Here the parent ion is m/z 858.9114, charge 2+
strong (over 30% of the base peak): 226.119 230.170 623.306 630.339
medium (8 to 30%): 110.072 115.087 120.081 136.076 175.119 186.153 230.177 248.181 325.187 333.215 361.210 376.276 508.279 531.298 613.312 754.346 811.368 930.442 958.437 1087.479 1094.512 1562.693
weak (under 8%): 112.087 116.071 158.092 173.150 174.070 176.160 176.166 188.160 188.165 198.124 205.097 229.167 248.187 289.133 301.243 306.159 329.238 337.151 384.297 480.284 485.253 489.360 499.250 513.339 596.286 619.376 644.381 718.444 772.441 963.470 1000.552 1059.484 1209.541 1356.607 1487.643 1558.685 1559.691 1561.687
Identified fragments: y(1) (175.119), y(2) (306.159), y(5) (630.339), y(8) (963.470), y(9) (1094.512), y(10) (1209.541), y(11) (1356.607), b(1) (361.210), b(2) (508.279), b(3) (623.306), b(4) (754.346), b(5) (811.368), b(6) (958.437), b(7) (1087.479), y(1)-NH3 (158.092), y(2)-NH3 (289.133), y(5)-NH3 (613.312), a(1) (333.215), a(2) (480.284), a(6) (930.442), a(7) (1059.484), internal-PQ-CO (198.124), internal-GF (205.097), internal-PQ (226.119), internal-PQV (325.187), imm. R-NH3 (112.087), imm. F (120.081), cleaved tag (230.170)
Match: [TMT6plex]-MFDMGFEPQVMR [99%]
Molecular formula: C73[13C]4H118N17[15N]O20S3; Calculated monoisotopic mass: 1715.8036 Da; Species: Homo sapiens; Precursor neutral mass: 1715.808 Da; Order not shown by the fragments: P8-V10

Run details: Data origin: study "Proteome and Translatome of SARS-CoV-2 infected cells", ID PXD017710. Source organism: Homo sapiens. Cleavage enzyme: trypsin. Note that the data were acquired on Q Exactive HF with HCD fragmentation.